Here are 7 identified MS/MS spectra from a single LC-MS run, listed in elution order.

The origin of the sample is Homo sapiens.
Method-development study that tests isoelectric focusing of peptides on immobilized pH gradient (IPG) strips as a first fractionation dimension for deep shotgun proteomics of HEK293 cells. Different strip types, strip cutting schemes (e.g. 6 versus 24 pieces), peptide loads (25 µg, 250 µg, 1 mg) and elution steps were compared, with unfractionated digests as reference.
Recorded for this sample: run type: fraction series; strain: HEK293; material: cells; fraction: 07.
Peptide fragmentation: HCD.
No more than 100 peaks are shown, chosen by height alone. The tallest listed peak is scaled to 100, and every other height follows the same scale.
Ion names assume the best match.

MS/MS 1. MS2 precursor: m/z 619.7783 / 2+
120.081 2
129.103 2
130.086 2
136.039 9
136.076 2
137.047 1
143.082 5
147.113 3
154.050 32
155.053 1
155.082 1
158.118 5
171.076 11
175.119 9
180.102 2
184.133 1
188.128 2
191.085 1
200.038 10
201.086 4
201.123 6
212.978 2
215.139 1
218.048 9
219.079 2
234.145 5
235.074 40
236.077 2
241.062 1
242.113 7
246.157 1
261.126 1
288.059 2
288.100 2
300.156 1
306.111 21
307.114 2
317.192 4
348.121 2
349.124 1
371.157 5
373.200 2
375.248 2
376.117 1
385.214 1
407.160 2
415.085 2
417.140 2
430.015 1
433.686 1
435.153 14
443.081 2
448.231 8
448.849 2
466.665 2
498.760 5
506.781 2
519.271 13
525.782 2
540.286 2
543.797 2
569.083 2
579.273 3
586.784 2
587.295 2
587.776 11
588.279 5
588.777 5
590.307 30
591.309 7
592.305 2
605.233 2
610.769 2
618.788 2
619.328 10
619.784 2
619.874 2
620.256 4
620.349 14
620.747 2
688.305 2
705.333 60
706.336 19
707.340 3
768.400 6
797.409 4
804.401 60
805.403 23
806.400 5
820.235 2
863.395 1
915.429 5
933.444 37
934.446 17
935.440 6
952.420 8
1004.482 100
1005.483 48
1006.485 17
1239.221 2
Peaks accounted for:
y1 +R: 175.119
y2 +A: 246.157
y3 +A: 317.192
y4 +M: 448.231
y5 +A: 519.271
y6 +A: 590.307
y7 +D: 705.333
y8 +V: 804.401
y9 +E: 933.444
y10 +A: 1004.482
b2 +SM(ox): 235.074
b3 +A: 306.111
b4 +E: 435.153
y7-NH3: 688.305
y9-H2O: 915.429
b2-CH4SO: 171.076
b3-CH4SO: 242.113
b3-H2O: 288.100
b4-CH4SO: 371.157
b4-H2O: 417.140
a4: 407.160
precursor-CH4SO 2+: 587.776
precursor-H2O 2+: 610.769
internal AA: 143.082
internal M(ox)A-CO: 191.085
internal AE: 201.086
internal M(ox)A: 219.079
internal AEV: 300.156
internal M(ox)AE: 348.121
b2 iso1: 236.077
b3 iso1: 307.114
precursor-CH4SO 2+ iso1: 588.279
precursor-CH4SO 2+ iso2: 588.777
y6 iso1: 591.309
y7 iso1: 706.336
y7 iso2: 707.340
y8 iso1: 805.403
y8 iso2: 806.400
y9 iso1: 934.446
y10 iso1: 1005.483
y10 iso2: 1006.485
Call: SM(ox)AEVDAAMAAR
Confidence: almost certain, 99%

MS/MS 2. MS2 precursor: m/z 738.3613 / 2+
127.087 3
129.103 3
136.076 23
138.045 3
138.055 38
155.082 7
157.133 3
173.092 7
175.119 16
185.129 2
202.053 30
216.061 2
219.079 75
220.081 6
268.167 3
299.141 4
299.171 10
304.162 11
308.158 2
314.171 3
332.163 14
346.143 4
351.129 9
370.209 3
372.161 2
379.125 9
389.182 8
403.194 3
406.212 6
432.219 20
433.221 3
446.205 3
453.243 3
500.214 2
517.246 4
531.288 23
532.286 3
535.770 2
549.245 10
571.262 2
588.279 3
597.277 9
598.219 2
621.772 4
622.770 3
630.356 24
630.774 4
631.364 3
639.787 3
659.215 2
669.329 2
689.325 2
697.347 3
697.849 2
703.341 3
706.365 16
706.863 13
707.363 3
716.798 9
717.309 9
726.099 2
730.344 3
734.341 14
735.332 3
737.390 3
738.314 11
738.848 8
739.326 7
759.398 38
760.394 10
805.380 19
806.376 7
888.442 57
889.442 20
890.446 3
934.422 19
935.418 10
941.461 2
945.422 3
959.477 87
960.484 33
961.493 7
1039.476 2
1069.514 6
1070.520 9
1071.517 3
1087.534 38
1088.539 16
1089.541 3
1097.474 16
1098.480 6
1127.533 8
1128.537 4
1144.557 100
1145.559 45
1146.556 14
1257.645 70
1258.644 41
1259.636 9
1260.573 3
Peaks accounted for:
y1 +R: 175.119
y2 +E: 304.162
y3 +Q: 432.219
y4 +V: 531.288
y5 +V: 630.356
y6 +E: 759.398
y7 +E: 888.442
y8 +A: 959.477
y9 +Q: 1087.534
y10 +G: 1144.557
y11 +L: 1257.645
b2 +AM(ox): 219.079
b3 +L: 332.163
b4 +G: 389.182
b5 +Q: 517.246
b6 +A: 588.279
y8-H2O: 941.461
y10-NH3: 1127.533
b2-CH4SO: 155.082
b3-CH4SO: 268.167
b5-CH4SO: 453.243
b5-NH3: 500.214
precursor-CH4SO 2+: 706.365
internal LGQ: 299.171
internal LGQA: 370.209
internal M(ox)LGQ: 446.205
b2 iso1: 220.081
y3 iso1: 433.221
y5 iso1: 631.364
precursor-CH4SO 2+ iso1: 706.863
precursor-CH4SO 2+ iso2: 707.363
y6 iso1: 760.394
y7 iso1: 889.442
y7 iso2: 890.446
y8 iso1: 960.484
y8 iso2: 961.493
y9 iso1: 1088.539
y9 iso2: 1089.541
y10-NH3 iso1: 1128.537
y10 iso1: 1145.559
y10 iso2: 1146.556
y11 iso1: 1258.644
Call: AM(ox)LGQAEEVVQER
Confidence: almost certain, 99%

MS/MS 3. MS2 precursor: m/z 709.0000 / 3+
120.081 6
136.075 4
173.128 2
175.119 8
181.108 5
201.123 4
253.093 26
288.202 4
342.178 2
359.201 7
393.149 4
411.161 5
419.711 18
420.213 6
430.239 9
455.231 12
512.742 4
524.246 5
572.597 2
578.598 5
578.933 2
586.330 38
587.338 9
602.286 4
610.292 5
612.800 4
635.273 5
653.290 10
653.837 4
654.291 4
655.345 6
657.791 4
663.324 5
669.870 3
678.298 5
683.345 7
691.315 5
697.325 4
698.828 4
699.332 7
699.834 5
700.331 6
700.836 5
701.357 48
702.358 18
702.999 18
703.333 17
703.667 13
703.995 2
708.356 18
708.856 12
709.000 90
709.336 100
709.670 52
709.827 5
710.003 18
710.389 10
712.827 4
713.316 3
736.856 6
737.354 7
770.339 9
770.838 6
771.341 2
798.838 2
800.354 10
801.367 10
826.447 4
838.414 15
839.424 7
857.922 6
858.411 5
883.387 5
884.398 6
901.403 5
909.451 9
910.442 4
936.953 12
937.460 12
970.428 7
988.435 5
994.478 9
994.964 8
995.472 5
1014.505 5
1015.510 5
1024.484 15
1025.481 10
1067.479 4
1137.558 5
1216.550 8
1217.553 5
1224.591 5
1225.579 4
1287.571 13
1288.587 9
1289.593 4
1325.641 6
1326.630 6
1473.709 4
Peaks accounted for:
y1 +R: 175.119
y3 +PS: 359.201
y4 +A: 430.239
y6 +GV: 586.330
y7 +N(deam): 701.357
y8 +H: 838.414
y8 2+: 419.711
y9 +A: 909.451
y9 2+: 455.231
y10 +D: 1024.484
y10 2+: 512.742
y11 +I: 1137.558
y12 +S: 1224.591
y12 2+: 612.800
y13 +T: 1325.641
y13 2+: 663.324
y14 2+ +F: 736.856
y15 2+ +E: 801.367
y16 2+ +I: 857.922
y18 2+ +GT: 936.953
y19 2+ +D: 994.478
b2 +HD: 253.093
b4 +GT: 411.161
b5 +I: 524.246
b6 +E: 653.290
b7 +F: 800.354
b8 +T: 901.403
b9 +S: 988.435
b11 +ID: 1216.550
b12 +A: 1287.571
b13 2+ +H: 712.827
b14 2+ +N(deam): 770.339
b15 2+ +G: 798.838
y3-NH3: 342.178
y7-H2O: 683.345
b4-H2O: 393.149
b6-H2O: 635.273
b8-H2O: 883.387
b9-H2O: 970.428
precursor-H2O 3+: 702.999
precursor 3+: 709.000
internal SI-CO: 173.128
internal SI: 201.123
imm. F: 120.081
y8 2+ iso1: 420.213
y6 iso1: 587.338
b6 iso1: 654.291
y7 iso1: 702.358
precursor-H2O 3+ iso1: 703.333
precursor-H2O 3+ iso2: 703.667
precursor-H2O 3+ iso3: 703.995
precursor 3+ iso1: 709.336
precursor 3+ iso2: 709.670
precursor 3+ iso3: 710.003
y14 2+ iso1: 737.354
b14 2+ iso1: 770.838
b14 2+ iso2: 771.341
y8 iso1: 839.424
y18 2+ iso1: 937.460
y10 iso1: 1025.481
b11 iso1: 1217.553
Call: HDGTIEFTSIDAHN(deam)GVAPSR
Confidence: almost certain, 99%

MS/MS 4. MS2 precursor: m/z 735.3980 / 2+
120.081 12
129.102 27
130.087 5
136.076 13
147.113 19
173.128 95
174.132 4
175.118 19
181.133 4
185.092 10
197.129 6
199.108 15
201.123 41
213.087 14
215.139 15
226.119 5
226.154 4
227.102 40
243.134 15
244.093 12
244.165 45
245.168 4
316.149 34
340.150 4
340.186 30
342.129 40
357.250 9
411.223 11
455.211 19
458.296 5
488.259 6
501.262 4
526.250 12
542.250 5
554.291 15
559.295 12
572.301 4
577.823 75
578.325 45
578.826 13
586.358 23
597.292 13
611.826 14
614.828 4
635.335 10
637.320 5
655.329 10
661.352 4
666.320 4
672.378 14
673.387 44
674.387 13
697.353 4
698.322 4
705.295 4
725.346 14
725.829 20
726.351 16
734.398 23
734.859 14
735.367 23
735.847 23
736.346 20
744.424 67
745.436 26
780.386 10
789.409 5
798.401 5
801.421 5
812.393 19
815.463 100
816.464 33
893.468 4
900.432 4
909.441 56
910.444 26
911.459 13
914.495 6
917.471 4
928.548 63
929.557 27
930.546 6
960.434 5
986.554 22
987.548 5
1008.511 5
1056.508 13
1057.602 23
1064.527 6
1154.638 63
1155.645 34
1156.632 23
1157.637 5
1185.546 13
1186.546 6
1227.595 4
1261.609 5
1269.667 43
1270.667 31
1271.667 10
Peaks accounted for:
y1 +K: 147.113
y2 +P: 244.165
y3 +L: 357.250
y4 +T: 458.296
y6 +GA: 586.358
y7 +S: 673.387
y8 +A: 744.424
y9 +A: 815.463
y10 +L: 928.548
y12 +PE: 1154.638
y12 2+: 577.823
y13 +D: 1269.667
y13 2+: 635.335
b2 +TV: 201.123
b3 +D: 316.149
b5 +PE: 542.250
b6 +L: 655.329
y1-H2O: 129.102
y1-NH3: 130.087
y2-H2O: 226.154
b6-H2O: 637.320
a2: 173.128
internal DP-CO: 185.092
internal TL-H2O: 197.129
internal PE-CO: 199.108
internal DP: 213.087
internal TL: 215.139
internal PE: 227.102
internal EL: 243.134
internal PEL: 340.186
internal DPE: 342.129
internal PELA: 411.223
internal DPEL: 455.211
a2 iso1: 174.132
y2 iso1: 245.168
y12 2+ iso1: 578.325
y12 2+ iso2: 578.826
y7 iso1: 674.387
y9 iso1: 816.464
y10 iso1: 929.557
y12 iso1: 1155.645
y13 iso1: 1270.667
y13 iso2: 1271.667
Call: TVDPELAASGATLPK
Confidence: almost certain, 99%

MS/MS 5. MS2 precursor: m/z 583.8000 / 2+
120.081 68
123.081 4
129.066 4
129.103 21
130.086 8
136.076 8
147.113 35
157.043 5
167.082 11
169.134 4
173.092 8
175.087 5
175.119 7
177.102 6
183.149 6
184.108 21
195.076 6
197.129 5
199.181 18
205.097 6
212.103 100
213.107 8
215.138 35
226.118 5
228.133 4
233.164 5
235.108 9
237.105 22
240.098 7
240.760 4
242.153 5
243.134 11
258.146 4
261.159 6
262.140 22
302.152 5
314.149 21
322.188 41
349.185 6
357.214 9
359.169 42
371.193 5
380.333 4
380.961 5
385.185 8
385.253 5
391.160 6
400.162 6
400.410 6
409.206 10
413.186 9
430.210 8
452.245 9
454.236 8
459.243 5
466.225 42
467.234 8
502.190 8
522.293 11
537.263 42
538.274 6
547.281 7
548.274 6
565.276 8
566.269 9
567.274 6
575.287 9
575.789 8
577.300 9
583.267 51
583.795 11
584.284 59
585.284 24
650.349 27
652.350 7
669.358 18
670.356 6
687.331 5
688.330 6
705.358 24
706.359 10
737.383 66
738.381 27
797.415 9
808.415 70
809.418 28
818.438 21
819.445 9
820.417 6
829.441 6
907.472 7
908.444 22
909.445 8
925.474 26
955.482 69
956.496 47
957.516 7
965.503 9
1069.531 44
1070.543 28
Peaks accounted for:
y1 +K: 147.113
y2 +D: 262.140
y3 +F: 409.206
y4 +G: 466.225
y5 +A: 537.263
y6 +L: 650.349
y7 +S: 737.383
y8 +A: 808.415
y9 +F: 955.482
y10 +N: 1069.531
b2 +PN: 212.103
b3 +F: 359.169
b4 +A: 430.210
y1-H2O: 129.103
y1-NH3: 130.086
b2-NH3: 195.076
b4-NH3: 413.186
a2: 184.108
precursor-NH3 2+: 575.287
precursor 2+: 583.795
internal AG: 129.066
internal GF-CO: 177.102
internal GF: 205.097
internal AGFD: 391.160
imm. F: 120.081
b2 iso1: 213.107
precursor-NH3 2+ iso1: 575.789
y7 iso1: 738.381
y8 iso1: 809.418
y10 iso1: 1070.543
Call: PNFASLAGFDK
Confidence: highly likely, 90%

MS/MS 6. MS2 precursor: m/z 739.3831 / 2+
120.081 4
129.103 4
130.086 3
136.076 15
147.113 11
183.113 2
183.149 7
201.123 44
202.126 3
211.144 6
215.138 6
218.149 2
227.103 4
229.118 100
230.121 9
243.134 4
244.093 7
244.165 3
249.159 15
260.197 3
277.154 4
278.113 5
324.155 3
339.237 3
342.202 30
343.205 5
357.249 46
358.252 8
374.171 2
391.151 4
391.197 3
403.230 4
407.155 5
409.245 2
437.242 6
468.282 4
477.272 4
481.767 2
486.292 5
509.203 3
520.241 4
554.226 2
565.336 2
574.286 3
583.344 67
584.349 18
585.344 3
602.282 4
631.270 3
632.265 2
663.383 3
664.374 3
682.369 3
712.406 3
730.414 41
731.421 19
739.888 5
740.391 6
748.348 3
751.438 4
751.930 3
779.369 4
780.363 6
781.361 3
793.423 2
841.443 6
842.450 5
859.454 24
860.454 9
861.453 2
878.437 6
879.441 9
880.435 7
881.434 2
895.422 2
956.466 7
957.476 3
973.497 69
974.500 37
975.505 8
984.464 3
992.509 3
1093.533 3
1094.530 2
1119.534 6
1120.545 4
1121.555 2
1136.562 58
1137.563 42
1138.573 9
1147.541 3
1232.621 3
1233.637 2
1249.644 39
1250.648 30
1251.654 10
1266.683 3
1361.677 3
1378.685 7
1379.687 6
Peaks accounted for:
y1 +K: 147.113
y2 +I: 260.197
y3 +P: 357.249
y4 +E: 486.292
y5 +P: 583.344
y6 +F: 730.414
y7 +E: 859.454
y8 +N: 973.497
y9 +Y: 1136.562
y10 +L: 1249.644
y11 +E: 1378.685
b2 +VE: 229.118
b3 +L: 342.202
b6 +YNE: 748.348
b7 +F: 895.422
y1-H2O: 129.103
y1-NH3: 130.086
y3-H2O: 339.237
y4-H2O: 468.282
y5-H2O: 565.336
y6-H2O: 712.406
y7-H2O: 841.443
y8-NH3: 956.466
y9-NH3: 1119.534
y10-NH3: 1232.621
b5-NH3: 602.282
a2: 201.123
internal PI-CO: 183.149
internal PI: 211.144
internal EL-CO: 215.138
internal PE: 227.103
internal EL: 243.134
internal NE: 244.093
internal LY-CO: 249.159
internal LY: 277.154
internal YN: 278.113
internal PEP: 324.155
internal EFP: 374.171
internal LYN: 391.197
internal YNE: 407.155
internal PEPI: 437.242
internal ELYN: 520.241
internal YNEF: 554.226
imm. F: 120.081
imm. Y: 136.076
a2 iso1: 202.126
b2 iso1: 230.121
b3 iso1: 343.205
y3 iso1: 358.252
y5 iso1: 584.349
y6 iso1: 731.421
y7-H2O iso1: 842.450
y7 iso1: 860.454
y7 iso2: 861.453
y8-NH3 iso1: 957.476
y8 iso1: 974.500
y8 iso2: 975.505
y9-NH3 iso1: 1120.545
y9-NH3 iso2: 1121.555
y9 iso1: 1137.563
y9 iso2: 1138.573
y10 iso1: 1250.648
y10 iso2: 1251.654
y11 iso1: 1379.687
Call: VELYNEFPEPIK
Confidence: almost certain, 99%

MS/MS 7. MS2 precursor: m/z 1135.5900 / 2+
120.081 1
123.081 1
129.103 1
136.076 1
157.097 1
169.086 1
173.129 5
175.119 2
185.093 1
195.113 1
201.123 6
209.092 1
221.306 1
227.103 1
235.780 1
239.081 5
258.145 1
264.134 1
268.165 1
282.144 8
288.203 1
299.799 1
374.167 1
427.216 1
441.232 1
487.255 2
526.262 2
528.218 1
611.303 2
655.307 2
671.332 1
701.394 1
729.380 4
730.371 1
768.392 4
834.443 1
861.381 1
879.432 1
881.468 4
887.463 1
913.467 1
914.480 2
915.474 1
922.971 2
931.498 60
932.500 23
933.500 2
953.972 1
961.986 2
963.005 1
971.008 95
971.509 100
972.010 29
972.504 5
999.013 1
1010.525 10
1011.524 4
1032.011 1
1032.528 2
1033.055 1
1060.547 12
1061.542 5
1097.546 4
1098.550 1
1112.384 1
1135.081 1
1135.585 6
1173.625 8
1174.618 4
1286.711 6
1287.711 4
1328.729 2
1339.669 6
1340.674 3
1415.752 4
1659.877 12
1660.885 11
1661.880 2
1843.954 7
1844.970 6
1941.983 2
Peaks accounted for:
y1 +R: 175.119
y2 +L: 288.203
y8: 834.443
y9 +P: 931.498
y10 +E: 1060.547
y11 +L: 1173.625
y12 +L: 1286.711
y13 +E: 1415.752
y15 +PF: 1659.877
y17 +PS: 1843.954
y18 2+ +P: 971.008
b2 +SL: 201.123
b4 +EP: 427.216
b6 +PS: 611.303
b10: 1097.546
b12 +LE: 1339.669
y9-NH3: 914.480
a2: 173.129
precursor 2+: 1135.585
internal PS-CO: 157.097
internal PS: 185.093
internal PP: 195.113
internal EP-H2O: 209.092
internal EP: 227.103
internal PPS-H2O: 264.134
internal PPS: 282.144
internal PFEL: 487.255
internal PPSPF: 526.262
internal PPSPFE: 655.307
internal PFELLE: 729.380
imm. F: 120.081
y9 iso1: 932.500
y9 iso2: 933.500
y18 2+ iso1: 971.509
y18 2+ iso2: 972.010
y18 2+ iso3: 972.504
y10 iso1: 1061.542
b10 iso1: 1098.550
y11 iso1: 1174.618
y12 iso1: 1287.711
b12 iso1: 1340.674
y15 iso1: 1660.885
y15 iso2: 1661.880
y17 iso1: 1844.970
Call: SLEPPSPFELLEPPTSGGFLR
Confidence: almost certain, 99%